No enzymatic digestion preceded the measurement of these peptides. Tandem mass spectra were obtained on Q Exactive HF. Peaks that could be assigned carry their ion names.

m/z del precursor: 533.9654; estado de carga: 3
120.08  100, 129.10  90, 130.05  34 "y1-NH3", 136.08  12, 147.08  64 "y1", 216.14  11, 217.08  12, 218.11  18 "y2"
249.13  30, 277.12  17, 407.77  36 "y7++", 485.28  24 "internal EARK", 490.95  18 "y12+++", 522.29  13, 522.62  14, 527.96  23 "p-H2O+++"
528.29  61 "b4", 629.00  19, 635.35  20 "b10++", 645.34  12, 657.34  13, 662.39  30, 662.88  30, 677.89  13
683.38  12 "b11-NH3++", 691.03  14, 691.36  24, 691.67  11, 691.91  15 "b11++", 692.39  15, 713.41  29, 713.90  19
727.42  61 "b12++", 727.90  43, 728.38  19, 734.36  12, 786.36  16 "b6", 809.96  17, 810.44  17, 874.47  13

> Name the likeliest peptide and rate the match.
ERELEEARKKLAQ
Certainty: 0.99